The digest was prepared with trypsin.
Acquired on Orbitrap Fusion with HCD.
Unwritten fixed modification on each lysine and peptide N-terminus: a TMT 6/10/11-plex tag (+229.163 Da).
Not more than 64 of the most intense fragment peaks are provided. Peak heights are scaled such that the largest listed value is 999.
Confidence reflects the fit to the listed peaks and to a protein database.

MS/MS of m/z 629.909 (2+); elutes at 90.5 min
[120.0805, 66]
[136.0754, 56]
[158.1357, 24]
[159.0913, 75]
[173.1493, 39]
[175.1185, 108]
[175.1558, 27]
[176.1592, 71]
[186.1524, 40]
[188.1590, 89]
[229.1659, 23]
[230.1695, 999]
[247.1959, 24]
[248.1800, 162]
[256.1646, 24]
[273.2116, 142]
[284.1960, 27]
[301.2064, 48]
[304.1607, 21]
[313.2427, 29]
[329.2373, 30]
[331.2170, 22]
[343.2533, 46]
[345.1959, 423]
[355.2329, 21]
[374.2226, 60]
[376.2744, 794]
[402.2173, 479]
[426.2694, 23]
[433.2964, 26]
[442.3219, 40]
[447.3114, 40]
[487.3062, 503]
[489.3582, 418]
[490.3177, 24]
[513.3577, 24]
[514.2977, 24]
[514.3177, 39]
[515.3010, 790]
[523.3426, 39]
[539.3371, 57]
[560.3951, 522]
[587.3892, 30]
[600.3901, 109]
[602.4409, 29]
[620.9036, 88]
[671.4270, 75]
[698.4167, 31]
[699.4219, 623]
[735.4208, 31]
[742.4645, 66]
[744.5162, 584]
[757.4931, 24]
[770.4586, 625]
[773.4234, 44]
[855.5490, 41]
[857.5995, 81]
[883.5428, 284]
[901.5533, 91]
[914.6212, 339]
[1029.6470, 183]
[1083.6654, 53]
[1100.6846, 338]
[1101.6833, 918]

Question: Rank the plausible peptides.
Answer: DGILAALK, 0.95

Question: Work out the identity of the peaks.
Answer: 376.2744 [y1+], 489.3582 [y2+], 560.3951 [y3+], 744.5162 [y5+], 857.5995 [y6+], 914.6212 [y7+], 345.1959 [b1+], 402.2173 [b2+], 515.3010 [b3+], 699.4219 [b5+], 770.4586 [b6+], 883.5428 [b7+], 374.2226 [a2+], 487.3062 [a3+], 671.4270 [a5+], 742.4645 [a6+], 855.5490 [a7+], 620.9036 [precursor-H2O++], 256.1646 [internal-LAA], 284.1960 [internal-GIL], 355.2329 [internal-GILA], 230.1695 [tag ion]

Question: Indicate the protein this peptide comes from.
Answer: alanine transaminase (Alat, Q9VYD9), residues 459 to 466.

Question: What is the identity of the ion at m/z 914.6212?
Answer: The ion y7+ gives the peak at m/z 914.6212; it corresponds to the last 7 residues (GILAALK), charge 1+.

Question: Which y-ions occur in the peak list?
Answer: y1, y2, y3, y5, y6 and y7.

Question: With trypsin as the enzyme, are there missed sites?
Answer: There are none.